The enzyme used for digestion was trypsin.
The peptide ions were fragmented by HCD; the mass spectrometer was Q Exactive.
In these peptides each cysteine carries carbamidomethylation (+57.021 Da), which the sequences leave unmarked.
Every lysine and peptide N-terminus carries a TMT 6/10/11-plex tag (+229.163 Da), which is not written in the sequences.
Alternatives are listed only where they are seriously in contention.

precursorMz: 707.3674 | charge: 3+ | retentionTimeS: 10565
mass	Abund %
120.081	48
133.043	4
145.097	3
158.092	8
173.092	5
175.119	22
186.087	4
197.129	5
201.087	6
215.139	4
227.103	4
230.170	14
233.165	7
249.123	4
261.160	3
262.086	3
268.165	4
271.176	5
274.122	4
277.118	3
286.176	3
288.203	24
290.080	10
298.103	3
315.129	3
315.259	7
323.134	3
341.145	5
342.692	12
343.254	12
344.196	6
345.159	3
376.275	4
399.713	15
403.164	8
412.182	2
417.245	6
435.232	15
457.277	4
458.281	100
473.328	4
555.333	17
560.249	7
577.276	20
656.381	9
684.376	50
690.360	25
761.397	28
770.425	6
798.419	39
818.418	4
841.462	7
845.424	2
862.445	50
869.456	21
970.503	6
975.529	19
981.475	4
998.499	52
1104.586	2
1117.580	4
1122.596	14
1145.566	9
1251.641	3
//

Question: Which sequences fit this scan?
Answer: IDPENAEFLTALCELR
Probability correct: 99%
Also possible: none found

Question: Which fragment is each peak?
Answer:
458.281,b2+
998.499,b7+
684.376,b4+
862.445,y7+
120.081,immonium F
798.419,b5+
761.397,y6+
690.360,y5+
288.203,y2+
175.119,y1+
869.456,b6+
577.276,y4+
975.529,y8+
555.333,b3+
1122.596,y9+
230.170,cleaved tag
343.254,b1+
290.080,int CE
656.381,a4+
1145.566,b8+
403.164,int LCE
158.092,y1-NH3+
315.259,a1+
841.462,a6+
233.165,int FL-CO
560.249,y4-NH3+
201.087,int AE
970.503,a7+
770.425,a5+
417.245,y3+
341.145,int PEN
173.092,int TA
271.176,y2-NH3+
197.129,int LT-H2O
268.165,int LTA-H2O
274.122,int LC
981.475,b7-NH3+
227.103,int PE
249.123,int EF-CO
215.139,int LT
133.043,immonium C(cam)
186.087,int NA
315.129,int ENA
1251.641,y10+
286.176,int LTA
262.086,int CE-CO
261.160,int FL
277.118,int EF
145.097,int TA-CO
323.134,int PEN-H2O
345.159,int ALC
412.182,int PENA
1104.586,y9-H2O+
845.424,y7-NH3+

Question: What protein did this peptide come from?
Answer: Interferon-induced protein with tetratricopeptide repeats 5 (IFIT5, Q13325), residues 464 to 479.

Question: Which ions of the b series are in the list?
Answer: b1, b2, b3, b4, b5, b6, b7 and b8.

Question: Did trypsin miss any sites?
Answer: No, none.